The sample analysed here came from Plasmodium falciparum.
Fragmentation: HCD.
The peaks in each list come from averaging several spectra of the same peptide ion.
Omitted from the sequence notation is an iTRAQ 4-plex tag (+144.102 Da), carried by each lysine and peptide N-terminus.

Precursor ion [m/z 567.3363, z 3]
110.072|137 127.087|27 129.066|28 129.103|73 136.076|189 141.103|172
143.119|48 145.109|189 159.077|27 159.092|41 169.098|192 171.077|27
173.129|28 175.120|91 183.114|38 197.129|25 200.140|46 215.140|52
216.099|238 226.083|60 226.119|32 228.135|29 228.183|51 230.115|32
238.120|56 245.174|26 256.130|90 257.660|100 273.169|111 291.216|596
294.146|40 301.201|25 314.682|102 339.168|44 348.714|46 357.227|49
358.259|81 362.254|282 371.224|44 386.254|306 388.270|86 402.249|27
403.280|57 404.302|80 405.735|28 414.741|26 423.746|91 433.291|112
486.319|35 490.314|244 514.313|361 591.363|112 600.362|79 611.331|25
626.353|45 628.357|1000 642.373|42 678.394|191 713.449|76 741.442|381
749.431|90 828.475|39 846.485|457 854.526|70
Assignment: GALQNIIPASTGAAK [99%]
Modifications: only the fixed ones; Theoretical neutral mass: 1698.9872 Da; Intensity explained: 74%; Residues whose order the peaks leave open: G1-A2
Peak assignments: internal GA 129.066; internal PA-28 141.103; whole tag 145.109; internal AS 159.077; internal PA 169.098; internal NI-28 200.140; internal NI 228.135; internal TGA 230.115; internal PAS-18 238.120; a2 245.174; internal PAS 256.130; b2 273.169; y1 291.216; a3 358.259; y2 362.254; b3 386.254; y8-18(2+) 414.741; y8(2+) 423.746; y3 433.291; a4 486.319; y4 490.314; b4 514.313; y5 591.363; a5 600.362; b5-17 611.331; b5 628.357; y6 678.394; a6 713.449; b6 741.442; y7 749.431; y8-18 828.475; y8 846.485; b7 854.526